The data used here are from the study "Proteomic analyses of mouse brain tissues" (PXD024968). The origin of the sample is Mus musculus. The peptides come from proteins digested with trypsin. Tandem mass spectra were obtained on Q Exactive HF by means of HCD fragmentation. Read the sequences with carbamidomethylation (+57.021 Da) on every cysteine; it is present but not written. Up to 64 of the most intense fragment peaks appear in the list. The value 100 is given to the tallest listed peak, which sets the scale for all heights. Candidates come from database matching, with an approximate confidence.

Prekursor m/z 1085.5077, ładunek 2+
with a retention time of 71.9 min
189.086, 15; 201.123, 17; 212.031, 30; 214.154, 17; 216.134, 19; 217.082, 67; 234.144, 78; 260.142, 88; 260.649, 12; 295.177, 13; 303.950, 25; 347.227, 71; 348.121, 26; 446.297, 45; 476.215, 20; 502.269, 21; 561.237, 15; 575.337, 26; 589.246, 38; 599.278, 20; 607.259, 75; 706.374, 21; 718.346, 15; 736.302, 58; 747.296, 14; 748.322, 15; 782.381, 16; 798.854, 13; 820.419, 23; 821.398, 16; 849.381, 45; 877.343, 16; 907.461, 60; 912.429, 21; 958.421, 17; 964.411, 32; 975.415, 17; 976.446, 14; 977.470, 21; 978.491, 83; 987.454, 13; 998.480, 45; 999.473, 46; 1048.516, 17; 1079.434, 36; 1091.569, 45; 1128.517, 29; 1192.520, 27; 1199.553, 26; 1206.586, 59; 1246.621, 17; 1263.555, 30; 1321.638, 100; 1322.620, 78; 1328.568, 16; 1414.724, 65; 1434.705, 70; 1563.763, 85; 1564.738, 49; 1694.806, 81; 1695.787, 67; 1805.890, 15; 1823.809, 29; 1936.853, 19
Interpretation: SEMKMEIDDLASNMEVISK (99%)
Modified residues: none
Cleavages seen: 16 of 18
Protein match: Myosin-1 (Myh1, Q5SX40)
Residues: 1229-1247
Protein's organism: Mus musculus
Residues whose order the peaks leave open: S1-E2, S18-K19
Peak identities:
189.086: a2
201.123: internal-IS
216.134: y2-18
217.082: b2
234.144: y2
260.142: internal-MK
347.227: y3
348.121: b3
446.297: y4
476.215: b4
502.269: internal-KMEI
575.337: y5
589.246: b5-18
607.259: b5
706.374: y6
736.302: b6
782.381: y14^2
820.419: y7
849.381: b7
907.461: y8
964.411: b8
977.470: y17^2
978.491: y9
1079.434: b9
1091.569: y10
1192.520: b10
1206.586: y11
1263.555: b11
1321.638: y12
1434.705: y13
1563.763: y14
1694.806: y15
1805.890: y16-17
1823.809: b16
1936.853: b17